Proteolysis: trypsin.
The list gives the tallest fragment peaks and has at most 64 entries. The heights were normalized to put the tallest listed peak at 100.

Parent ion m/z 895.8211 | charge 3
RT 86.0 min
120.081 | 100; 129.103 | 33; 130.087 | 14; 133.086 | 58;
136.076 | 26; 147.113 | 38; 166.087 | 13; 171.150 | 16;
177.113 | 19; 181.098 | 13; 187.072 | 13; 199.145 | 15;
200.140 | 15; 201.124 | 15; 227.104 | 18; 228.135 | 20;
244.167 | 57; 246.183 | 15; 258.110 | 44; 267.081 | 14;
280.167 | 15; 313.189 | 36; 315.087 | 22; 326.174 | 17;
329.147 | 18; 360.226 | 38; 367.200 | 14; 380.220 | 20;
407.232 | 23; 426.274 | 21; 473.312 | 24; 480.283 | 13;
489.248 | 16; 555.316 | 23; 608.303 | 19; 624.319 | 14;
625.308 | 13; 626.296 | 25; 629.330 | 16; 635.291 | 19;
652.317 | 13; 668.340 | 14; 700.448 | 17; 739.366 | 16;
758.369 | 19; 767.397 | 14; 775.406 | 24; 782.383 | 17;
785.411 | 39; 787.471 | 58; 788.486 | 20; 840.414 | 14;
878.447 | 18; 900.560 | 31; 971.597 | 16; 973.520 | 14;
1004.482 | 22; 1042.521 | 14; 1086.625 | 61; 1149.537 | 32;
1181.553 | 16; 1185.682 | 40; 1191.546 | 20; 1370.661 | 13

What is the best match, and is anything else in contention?
VVNIEGYGNGPISSLVDALSNLLNVK, 99%

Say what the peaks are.
129.103,y1-H2O+
130.087,y1-NH3+
136.076,Imm-Y
147.113,y1+
171.150,a2+
199.145,b2+
246.183,y2+
313.189,b3+
360.226,y3+
426.274,b4+
473.312,y4+
555.316,b5+
700.448,y6+
758.369,b7-NH3+
775.406,b7+
787.471,y7+
900.560,y8+
971.597,y9+
1086.625,y10+
1185.682,y11+
1370.661,b14-NH3+